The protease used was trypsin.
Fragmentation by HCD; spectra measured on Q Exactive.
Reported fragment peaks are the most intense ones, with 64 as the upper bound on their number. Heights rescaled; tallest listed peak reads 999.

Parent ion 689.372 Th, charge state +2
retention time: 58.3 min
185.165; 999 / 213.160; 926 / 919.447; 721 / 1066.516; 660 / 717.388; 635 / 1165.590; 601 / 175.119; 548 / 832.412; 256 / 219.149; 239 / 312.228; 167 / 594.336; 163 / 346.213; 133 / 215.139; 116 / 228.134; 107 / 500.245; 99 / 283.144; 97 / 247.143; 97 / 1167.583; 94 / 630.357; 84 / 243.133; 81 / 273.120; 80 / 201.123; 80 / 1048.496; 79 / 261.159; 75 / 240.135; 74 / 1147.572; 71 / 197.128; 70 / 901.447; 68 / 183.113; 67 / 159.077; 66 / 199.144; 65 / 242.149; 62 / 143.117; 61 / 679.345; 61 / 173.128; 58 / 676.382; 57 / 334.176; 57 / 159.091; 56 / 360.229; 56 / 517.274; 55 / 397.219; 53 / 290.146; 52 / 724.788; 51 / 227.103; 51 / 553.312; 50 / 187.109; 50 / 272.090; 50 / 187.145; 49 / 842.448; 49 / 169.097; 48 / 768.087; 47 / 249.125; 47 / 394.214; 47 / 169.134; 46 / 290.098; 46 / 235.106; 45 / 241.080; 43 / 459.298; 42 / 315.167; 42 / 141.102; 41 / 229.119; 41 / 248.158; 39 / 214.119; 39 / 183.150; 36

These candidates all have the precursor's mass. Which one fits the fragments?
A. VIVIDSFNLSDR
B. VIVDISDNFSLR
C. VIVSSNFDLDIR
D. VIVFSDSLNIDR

D.

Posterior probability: 0.99
Ion assignments:
int(SL-28)	173.128
y1	175.119
int(SL-18)	183.113
a2	185.165
int(SL)	201.123
b2	213.160
int(VF-28)	219.149
int(LN)	228.134
int(ID)	229.119
int(FS)	235.106
int(VF)	247.143
int(SDS-18)	272.090
y2-17	273.120
int(SDS)	290.098
y2	290.146
b3	312.228
int(SLN)	315.167
int(VFS)	334.176
int(IVF)	360.229
b4	459.298
y4-17	500.245
y4	517.274
y5	630.357
y6	717.388
y7	832.412
y8	919.447
y9-18	1048.496
y9	1066.516
y10-18	1147.572
y10	1165.590